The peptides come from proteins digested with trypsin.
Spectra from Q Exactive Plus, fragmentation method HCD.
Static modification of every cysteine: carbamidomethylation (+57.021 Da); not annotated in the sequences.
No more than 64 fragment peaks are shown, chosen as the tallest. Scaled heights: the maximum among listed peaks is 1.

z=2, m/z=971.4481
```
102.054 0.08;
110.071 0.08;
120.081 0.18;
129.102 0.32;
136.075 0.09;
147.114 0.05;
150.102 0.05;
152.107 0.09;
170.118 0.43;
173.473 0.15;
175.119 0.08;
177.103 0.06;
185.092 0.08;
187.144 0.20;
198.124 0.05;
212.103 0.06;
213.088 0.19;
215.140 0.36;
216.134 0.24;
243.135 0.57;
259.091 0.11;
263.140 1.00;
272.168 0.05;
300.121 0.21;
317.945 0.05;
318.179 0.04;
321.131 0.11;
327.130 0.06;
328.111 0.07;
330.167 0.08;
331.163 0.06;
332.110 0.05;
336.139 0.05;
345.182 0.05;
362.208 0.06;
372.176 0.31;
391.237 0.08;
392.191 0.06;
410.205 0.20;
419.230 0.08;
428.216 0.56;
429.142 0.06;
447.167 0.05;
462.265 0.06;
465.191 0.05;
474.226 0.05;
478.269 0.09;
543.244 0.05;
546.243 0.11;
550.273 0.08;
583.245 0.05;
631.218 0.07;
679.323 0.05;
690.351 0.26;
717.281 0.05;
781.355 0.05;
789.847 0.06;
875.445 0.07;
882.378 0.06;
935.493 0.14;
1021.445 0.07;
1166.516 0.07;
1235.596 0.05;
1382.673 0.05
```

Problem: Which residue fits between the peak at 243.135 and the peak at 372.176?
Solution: With a residue mass of 129.043, glutamate (E) matches the gap of 129.041.

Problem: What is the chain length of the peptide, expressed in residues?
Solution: Peptide length = 16 residues.

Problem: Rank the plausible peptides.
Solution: LEEMGFK(+86.04)DTDPDSKPF 90%

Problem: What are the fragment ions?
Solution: 102.054 Imm-E, 120.081 Imm-F, 215.140 a2, 243.135 b2, 263.140 y2, 300.121 int. PDS, 331.163 int. DSK, 332.110 int. DTD, 336.139 int. MGF, 372.176 b3, 391.237 y3, 419.230 int. GFK(+86.04), 428.216 int. PDSK, 478.269 y4, 546.243 int. K(+86.04)DTD, 550.273 int. MGFK(+86.04), 690.351 y6, 1021.445 y9, 1235.596 y10, 1382.673 y11

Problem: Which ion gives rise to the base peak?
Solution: Peak m/z 263.140 -> y2: the last 2 residues (PF), charge 1+.

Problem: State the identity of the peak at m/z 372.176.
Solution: The m/z 372.176 peak is b3, meaning the first 3 residues (LEE), charge 1+.

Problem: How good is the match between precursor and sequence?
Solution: Using the theoretical m/z of 971.4430, one obtains an error of +5.3 ppm.